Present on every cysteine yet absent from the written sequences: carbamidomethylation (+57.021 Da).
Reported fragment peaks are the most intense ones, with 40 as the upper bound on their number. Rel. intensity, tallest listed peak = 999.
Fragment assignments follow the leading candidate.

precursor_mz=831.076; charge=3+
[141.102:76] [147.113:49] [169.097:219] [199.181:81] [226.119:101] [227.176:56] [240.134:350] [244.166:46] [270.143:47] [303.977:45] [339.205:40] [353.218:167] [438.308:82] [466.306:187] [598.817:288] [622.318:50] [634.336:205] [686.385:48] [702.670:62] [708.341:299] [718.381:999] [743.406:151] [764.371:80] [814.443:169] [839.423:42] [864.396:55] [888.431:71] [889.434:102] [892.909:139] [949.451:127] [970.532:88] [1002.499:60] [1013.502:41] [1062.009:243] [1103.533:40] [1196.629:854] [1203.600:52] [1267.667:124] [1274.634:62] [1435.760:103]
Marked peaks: 839.423 = y_7, 1002.499 = y_8, 1103.533 = y_9, 864.396 = y_15++, 892.909 = y_16++, 949.451 = y_17++, 1062.009 = y_19++, 764.371 = y_21+++
Candidates, best first: {"LSPAPQLGPSSDTHTYYSESVVR": "90%"}
PTMs: none
Calculated mass: 2490.2027 Da
Cleavages seen: 8 of 22
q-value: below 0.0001
Precursor neutral mass: 2490.206 Da
Probably mixed in: LLPAAPEGVAGPQSNLK, charge 2, m/z 831.47; its peaks: 147.113 = y_1, 227.176 = b_2, 466.306 = b_5, 686.385 = y_6, 743.406 = y_7, 814.443 = y_8, 970.532 = y_10, 1196.629 = y_12, 1267.667 = y_13, 1435.760 = y_15

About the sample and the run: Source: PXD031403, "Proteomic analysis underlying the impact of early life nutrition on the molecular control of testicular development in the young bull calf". The sample was obtained from Bos taurus. Sample details: material: testes parenchyma. Peptides were produced with trypsin as the protease. Instrument and fragmentation method: Q Exactive, HCD.